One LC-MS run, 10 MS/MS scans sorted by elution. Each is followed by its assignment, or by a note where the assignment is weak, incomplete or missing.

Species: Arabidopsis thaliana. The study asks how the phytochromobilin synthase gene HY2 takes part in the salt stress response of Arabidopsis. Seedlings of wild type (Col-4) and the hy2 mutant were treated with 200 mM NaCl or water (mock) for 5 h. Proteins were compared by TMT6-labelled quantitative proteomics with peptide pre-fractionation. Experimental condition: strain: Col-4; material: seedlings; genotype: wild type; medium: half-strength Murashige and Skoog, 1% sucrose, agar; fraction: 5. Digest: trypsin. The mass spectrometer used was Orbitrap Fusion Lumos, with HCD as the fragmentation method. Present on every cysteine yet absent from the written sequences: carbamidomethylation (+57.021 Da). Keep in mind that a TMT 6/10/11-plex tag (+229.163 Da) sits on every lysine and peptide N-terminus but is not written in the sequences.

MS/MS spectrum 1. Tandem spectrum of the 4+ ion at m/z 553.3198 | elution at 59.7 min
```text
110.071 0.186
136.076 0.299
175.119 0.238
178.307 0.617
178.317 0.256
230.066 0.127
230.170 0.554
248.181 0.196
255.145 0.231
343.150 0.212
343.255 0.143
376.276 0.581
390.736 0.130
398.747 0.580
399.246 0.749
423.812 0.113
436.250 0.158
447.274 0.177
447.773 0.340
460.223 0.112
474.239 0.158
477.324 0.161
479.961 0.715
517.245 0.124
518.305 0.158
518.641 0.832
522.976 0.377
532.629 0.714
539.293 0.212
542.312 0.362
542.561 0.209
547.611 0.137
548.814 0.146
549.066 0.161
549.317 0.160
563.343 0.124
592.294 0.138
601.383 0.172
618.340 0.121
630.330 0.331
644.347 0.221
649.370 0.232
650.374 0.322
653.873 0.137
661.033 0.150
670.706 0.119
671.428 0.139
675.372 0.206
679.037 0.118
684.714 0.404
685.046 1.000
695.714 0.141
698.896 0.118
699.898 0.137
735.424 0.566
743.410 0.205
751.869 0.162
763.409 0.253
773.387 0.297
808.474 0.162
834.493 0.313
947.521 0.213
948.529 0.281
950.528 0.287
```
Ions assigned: nothing assigned
Proposed peptide: none found

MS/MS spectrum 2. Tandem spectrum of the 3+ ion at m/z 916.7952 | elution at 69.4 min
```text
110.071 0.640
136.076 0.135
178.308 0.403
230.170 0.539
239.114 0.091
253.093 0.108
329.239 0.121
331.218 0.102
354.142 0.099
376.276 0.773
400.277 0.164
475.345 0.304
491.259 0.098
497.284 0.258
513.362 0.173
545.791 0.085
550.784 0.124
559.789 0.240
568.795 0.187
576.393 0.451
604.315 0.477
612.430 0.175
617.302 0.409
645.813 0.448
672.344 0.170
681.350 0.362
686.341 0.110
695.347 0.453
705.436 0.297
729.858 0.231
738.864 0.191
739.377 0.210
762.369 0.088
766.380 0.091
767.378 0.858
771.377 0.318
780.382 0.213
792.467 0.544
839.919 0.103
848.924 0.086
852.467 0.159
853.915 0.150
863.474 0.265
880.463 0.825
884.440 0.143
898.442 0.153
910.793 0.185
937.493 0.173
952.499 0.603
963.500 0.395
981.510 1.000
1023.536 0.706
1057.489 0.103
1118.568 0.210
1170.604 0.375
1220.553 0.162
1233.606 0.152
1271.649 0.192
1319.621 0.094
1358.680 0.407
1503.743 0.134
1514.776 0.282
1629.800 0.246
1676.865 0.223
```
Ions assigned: y1 at 376.276 | y2 at 475.345 | y3 at 576.393 | y4 at 705.436 | y5 at 792.467 | y6 at 952.499 | y7 at 1023.536 | y8 at 1170.604 | y9 at 1271.649 | y10 at 1358.680 | y12 at 1514.776 | y13 at 1629.800 | b1 at 331.218 | b4 at 604.315 | b5 at 767.378 | b6 at 880.463 | b7 at 981.510 | b8 at 1118.568 | b8++ at 559.789 | b9 at 1233.606 | b9++ at 617.302 | b10++ at 645.813 | b11++ at 695.347 | b12++ at 738.864 | b15++ at 898.442 | b7-H2O at 963.500 | b8-H2O++ at 550.784 | b11-H2O++ at 686.341 | b12-H2O++ at 729.858 | b13-H2O++ at 780.382 | b14-H2O++ at 853.915 | a6 at 852.467 | precursor-NH3+++ at 910.793 | internal-TH at 239.114 | internal-HN(deam) at 253.093 | internal-THN(deam) at 354.142 | Imm-H at 110.071 | Imm-Y at 136.076 | intact tag at 230.170
Proposed peptide: TSGEYLTHN(deam)GVSTFACSETVK at M+1 - 0.90

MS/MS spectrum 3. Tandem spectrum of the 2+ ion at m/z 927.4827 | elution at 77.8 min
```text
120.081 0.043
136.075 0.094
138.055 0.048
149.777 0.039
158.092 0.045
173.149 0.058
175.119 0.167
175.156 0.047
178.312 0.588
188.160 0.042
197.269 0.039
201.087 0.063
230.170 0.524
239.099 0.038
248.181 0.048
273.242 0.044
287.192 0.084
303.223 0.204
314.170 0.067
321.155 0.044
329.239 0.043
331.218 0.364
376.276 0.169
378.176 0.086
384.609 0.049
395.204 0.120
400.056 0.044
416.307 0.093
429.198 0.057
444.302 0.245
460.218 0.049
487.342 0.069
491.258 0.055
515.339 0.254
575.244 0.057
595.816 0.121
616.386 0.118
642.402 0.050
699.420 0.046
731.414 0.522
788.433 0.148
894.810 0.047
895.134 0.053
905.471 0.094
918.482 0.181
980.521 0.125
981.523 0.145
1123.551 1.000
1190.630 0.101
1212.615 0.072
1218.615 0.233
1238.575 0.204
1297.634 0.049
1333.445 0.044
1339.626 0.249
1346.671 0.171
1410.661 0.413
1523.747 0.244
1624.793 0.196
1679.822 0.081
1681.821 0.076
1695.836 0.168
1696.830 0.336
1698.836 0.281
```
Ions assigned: y1 at 175.119 | y3 at 395.204 | y10 at 1123.551 | y11 at 1238.575 | y12 at 1339.626 | y13 at 1410.661 | y14 at 1523.747 | b1 at 331.218 | b2 at 444.302 | b3 at 515.339 | b4 at 616.386 | b5 at 731.414 | b6 at 788.433 | b10 at 1218.615 | b11 at 1346.671 | y1-NH3 at 158.092 | y2-NH3 at 321.155 | y3-NH3 at 378.176 | y4-NH3 at 491.258 | a1 at 303.223 | a2 at 416.307 | a3 at 487.342 | a10 at 1190.630 | precursor-H2O++ at 918.482 | Imm-Y at 136.075 | intact tag at 230.170
Proposed peptide: TLATDGYD(-h2o)AVQIGYR - 0.85; something else - 0.15

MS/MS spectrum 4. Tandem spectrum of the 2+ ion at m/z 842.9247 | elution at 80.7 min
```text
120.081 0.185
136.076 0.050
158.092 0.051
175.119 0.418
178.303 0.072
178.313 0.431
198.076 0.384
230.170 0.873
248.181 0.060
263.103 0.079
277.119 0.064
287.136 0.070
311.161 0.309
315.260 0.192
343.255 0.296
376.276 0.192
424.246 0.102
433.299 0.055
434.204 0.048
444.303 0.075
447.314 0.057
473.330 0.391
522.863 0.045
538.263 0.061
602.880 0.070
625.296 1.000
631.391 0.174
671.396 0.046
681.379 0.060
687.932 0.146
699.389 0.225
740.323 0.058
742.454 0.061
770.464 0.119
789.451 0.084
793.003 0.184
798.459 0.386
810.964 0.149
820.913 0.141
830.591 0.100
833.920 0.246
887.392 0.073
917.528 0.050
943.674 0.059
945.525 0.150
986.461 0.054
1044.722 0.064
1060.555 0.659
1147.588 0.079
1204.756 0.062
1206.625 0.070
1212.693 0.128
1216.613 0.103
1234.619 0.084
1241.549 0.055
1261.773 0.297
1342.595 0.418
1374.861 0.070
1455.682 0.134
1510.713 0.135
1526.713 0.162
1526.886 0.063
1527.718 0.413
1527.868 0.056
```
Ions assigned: y1 at 175.119 | y4 at 538.263 | y5 at 625.296 | y6 at 740.323 | y7 at 887.392 | y8 at 986.461 | y11 at 1241.549 | y12 at 1342.595 | b1 at 343.255 | b2 at 444.303 | b5 at 699.389 | b6 at 798.459 | b7 at 945.525 | b8 at 1060.555 | b9 at 1147.588 | b10 at 1234.619 | y1-NH3 at 158.092 | y2-NH3 at 287.136 | y3-NH3 at 434.204 | b5-H2O at 681.379 | b10-H2O at 1216.613 | a1 at 315.260 | a5 at 671.396 | a6 at 770.464 | a7 at 917.528 | a10 at 1206.625 | precursor-H2O++ at 833.920 | internal-FD at 263.103 | internal-FE at 277.119 | Imm-F at 120.081 | intact tag at 230.170
Proposed peptide: LTD(-h2o)GTVFDSSFER - 0.55; LTDGT(-h2o)VFDSSFER - 0.35
Localization is not certain.

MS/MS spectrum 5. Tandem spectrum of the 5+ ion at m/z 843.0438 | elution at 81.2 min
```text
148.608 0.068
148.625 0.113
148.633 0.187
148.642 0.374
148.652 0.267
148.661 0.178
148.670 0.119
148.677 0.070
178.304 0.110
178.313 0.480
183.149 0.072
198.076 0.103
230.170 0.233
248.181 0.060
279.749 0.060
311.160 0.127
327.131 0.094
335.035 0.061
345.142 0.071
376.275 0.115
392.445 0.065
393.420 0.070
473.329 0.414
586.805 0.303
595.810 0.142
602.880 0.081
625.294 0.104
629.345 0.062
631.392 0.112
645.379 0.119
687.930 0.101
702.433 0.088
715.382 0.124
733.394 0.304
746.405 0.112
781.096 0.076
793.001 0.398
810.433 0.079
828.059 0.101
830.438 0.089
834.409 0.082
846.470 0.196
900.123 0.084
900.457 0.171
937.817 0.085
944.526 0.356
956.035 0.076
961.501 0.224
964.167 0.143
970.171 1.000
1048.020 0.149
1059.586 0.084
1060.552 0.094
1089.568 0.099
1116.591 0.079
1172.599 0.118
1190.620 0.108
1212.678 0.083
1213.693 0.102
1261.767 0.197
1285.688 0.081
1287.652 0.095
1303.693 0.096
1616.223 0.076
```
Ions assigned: y1 at 376.275 | y2 at 473.329 | y4 at 702.433 | y7++ at 645.379 | y9++ at 746.405 | y13++ at 944.526 | y21+++ at 900.123 | y22+++ at 937.817 | y23+++ at 970.171 | b5 at 733.394 | b6 at 846.470 | b7 at 961.501 | b8 at 1089.568 | b9 at 1190.620 | b10 at 1303.693 | b5-H2O at 715.382 | b9-H2O at 1172.599 | b10-H2O at 1285.688 | internal-DQT-H2O at 327.131 | internal-DQT at 345.142 | intact tag at 230.170 | y21+++ 13C at 900.457
Proposed peptide: ATETTIDQTLPIGTSQADQTPSLVSDKDDQTPK with a sodium ion in place of a proton (+21.982 Da) (unlocalised) - 0.40; something else - 0.60

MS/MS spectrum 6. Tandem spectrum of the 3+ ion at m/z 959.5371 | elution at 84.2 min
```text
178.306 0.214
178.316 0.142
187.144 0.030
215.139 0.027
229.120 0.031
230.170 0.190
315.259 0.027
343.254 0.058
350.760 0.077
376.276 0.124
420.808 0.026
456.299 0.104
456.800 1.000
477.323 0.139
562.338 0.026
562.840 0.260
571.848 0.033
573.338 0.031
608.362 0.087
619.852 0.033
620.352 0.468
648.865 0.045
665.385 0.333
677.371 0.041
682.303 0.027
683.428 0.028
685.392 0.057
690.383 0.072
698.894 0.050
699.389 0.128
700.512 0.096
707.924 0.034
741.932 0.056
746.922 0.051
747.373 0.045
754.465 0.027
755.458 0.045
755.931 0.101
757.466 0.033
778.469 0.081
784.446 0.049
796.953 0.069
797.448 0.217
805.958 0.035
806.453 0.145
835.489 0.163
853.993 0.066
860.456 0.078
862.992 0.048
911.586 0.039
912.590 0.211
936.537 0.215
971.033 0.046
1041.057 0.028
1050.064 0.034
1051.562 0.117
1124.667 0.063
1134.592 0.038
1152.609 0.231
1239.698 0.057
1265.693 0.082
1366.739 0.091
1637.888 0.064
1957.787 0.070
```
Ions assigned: y1 at 376.276 | y2 at 477.323 | y3 at 608.362 | y4 at 665.385 | y5 at 778.469 | y6 at 835.489 | y7 at 936.537 | y8 at 1051.562 | y9 at 1152.609 | y10 at 1265.693 | y11 at 1366.739 | y14 at 1637.888 | b1 at 343.254 | b2 at 700.512 | b2++ at 350.760 | b4 at 912.590 | b4++ at 456.800 | b6 at 1124.667 | b6++ at 562.840 | b7 at 1239.698 | b7++ at 620.352 | b8++ at 648.865 | b9++ at 699.389 | b10++ at 755.931 | b11++ at 806.453 | b12++ at 862.992 | b14++ at 971.033 | b16++ at 1050.064 | y9-H2O at 1134.592 | b9-H2O++ at 690.383 | b10-H2O++ at 746.922 | b11-H2O++ at 797.448 | b12-H2O++ at 853.993 | b16-H2O++ at 1041.057 | a1 at 315.259 | internal-TI-CO at 187.144 | internal-TI at 215.139 | intact tag at 230.170
Proposed peptide: IKPDPDN(deam)GTITITDTGIGMTK - 0.99

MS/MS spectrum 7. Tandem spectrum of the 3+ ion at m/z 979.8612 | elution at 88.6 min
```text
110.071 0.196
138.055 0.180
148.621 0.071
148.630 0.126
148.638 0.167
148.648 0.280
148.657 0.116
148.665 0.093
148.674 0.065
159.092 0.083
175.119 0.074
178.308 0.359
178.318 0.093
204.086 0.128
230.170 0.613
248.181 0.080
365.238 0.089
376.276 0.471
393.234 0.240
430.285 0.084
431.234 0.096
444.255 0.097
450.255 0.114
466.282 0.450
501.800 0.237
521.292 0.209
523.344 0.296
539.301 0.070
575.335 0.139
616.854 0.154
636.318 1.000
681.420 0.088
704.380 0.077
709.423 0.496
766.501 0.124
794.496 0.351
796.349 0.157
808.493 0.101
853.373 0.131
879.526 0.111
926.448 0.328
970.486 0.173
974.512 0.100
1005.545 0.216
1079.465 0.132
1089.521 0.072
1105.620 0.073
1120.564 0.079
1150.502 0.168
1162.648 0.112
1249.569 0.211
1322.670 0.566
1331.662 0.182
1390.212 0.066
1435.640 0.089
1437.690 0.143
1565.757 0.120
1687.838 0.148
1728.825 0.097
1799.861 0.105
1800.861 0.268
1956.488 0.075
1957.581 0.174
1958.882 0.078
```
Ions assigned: y1 at 175.119 | y9 at 1005.545 | y10 at 1120.564 | y12 at 1331.662 | y16 at 1687.838 | b2 at 430.285 | b6 at 794.496 | b7++ at 466.282 | b8++ at 501.800 | b9++ at 575.335 | b10-H2O++ at 616.854 | a6 at 766.501 | Imm-H at 110.071 | intact tag at 230.170
Proposed peptide: VTPPGLHAFTPATSPNN(deam)NNFIAVATR - 0.80; something else - 0.20

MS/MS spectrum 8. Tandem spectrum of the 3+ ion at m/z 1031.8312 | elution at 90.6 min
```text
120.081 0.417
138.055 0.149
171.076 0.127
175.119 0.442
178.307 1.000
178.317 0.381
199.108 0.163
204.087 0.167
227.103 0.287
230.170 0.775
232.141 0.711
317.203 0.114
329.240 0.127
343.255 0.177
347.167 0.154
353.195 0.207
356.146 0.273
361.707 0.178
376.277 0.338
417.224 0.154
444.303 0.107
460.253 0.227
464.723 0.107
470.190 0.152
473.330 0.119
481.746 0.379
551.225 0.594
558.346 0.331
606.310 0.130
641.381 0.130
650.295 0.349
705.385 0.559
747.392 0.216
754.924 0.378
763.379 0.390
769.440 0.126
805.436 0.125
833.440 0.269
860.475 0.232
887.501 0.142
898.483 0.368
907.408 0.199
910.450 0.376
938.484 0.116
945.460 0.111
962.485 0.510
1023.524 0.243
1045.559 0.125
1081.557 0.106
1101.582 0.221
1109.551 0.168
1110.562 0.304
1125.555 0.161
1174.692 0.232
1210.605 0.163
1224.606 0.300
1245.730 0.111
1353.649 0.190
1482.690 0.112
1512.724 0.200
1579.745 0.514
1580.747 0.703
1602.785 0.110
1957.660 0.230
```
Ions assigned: y1 at 175.119 | y4 at 551.225 | y5 at 650.295 | y6 at 763.379 | y7 at 910.450 | y8 at 1023.524 | y9 at 1110.562 | y10 at 1224.606 | y11 at 1353.649 | y12 at 1482.690 | y13 at 1579.745 | b1 at 343.255 | b2 at 444.303 | b3 at 558.346 | b4 at 705.385 | b5 at 833.440 | b6 at 962.485 | b7 at 1109.551 | b8 at 1210.605 | b11 at 1512.724 | b4-CH4SO at 641.381 | b5-CH4SO at 769.440 | b6-CH4SO at 898.483 | b6-NH3 at 945.460 | b7-CH4SO at 1045.559 | a7 at 1081.557 | internal-PEE at 356.146 | internal-PEEN at 470.190 | Imm-F at 120.081 | intact tag at 230.170 | y13 13C at 1580.747
Proposed peptide: LTNM(ox)QEFTSSQPEENSLFLVCTDR at M+2 - 0.99

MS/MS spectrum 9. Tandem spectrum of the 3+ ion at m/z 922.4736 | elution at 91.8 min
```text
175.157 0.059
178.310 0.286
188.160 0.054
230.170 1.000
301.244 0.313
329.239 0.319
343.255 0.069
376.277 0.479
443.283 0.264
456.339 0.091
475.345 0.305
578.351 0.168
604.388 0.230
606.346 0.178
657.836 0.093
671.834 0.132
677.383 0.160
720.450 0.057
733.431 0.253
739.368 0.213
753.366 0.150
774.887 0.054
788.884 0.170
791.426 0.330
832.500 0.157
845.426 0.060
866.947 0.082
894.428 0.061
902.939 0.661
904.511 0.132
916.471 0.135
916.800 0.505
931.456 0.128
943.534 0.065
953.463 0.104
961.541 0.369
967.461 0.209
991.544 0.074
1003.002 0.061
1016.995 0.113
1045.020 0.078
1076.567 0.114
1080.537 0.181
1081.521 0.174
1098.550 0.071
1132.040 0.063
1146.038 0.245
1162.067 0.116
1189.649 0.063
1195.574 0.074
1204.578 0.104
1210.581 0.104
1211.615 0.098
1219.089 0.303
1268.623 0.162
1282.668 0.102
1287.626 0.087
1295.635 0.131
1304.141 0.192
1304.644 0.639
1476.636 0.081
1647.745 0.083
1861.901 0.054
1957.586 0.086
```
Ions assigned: y1 at 376.277 | y2 at 475.345 | y3 at 604.388 | y4 at 733.431 | y5 at 832.500 | y6 at 961.541 | y7 at 1098.550 | y9 at 1282.668 | y14 at 1861.901 | y14++ at 931.456 | y16++ at 1045.020 | y17++ at 1080.537 | y18++ at 1162.067 | y19++ at 1219.089 | b1 at 329.239 | b2 at 443.283 | b3 at 606.346 | b4 at 677.383 | b5 at 791.426 | b6 at 904.511 | b7 at 991.544 | y6-H2O at 943.534 | y7-NH3 at 1081.521 | y19-NH3++ at 1210.581 | a1 at 301.244 | a3 at 578.351 | precursor-H2O+++ at 916.471 | precursor-NH3+++ at 916.800 | intact tag at 230.170
Proposed peptide: VNYANISTNNYALDEVEEVK, carrying a sodium ion in place of a proton (+21.982 Da) at an undetermined site - 0.90

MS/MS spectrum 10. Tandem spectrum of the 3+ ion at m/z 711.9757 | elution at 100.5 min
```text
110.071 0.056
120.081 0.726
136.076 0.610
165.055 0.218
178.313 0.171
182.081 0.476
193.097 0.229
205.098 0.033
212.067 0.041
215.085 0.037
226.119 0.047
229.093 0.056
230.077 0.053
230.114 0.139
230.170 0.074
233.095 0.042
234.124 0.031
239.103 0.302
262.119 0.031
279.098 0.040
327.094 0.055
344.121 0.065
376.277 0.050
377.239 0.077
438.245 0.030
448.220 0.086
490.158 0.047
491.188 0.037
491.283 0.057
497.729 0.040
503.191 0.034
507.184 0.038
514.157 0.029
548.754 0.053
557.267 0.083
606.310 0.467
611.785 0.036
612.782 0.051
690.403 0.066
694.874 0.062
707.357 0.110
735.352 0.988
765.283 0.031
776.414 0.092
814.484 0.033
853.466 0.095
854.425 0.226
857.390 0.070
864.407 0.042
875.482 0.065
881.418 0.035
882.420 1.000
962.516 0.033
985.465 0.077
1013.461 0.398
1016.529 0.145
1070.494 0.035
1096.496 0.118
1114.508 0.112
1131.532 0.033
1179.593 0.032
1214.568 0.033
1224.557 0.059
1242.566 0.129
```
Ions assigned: y1 at 182.081 | y2 at 239.103 | b1 at 377.239 | b2 at 491.283 | b3 at 606.310 | b4 at 735.352 | b5 at 882.420 | b6 at 1013.461 | b7 at 1114.508 | b8 at 1242.566 | b5-H2O at 864.407 | b7-H2O at 1096.496 | b8-H2O at 1224.557 | a4 at 707.357 | a5 at 854.425 | a6 at 985.465 | a8 at 1214.568 | internal-FG at 205.098 | internal-MT-H2O at 215.085 | internal-NN at 229.093 | internal-ND at 230.077 | internal-TQ at 230.114 | internal-MT at 233.095 | internal-NF-CO at 234.124 | internal-NF at 262.119 | internal-YD at 279.098 | internal-DNN at 344.121 | internal-DNNF at 491.188 | internal-YDNN at 507.184 | Imm-F at 120.081 | Imm-Y at 136.076 | intact tag at 230.170
Proposed peptide: FNDEFMTQYDNNFGY - 0.99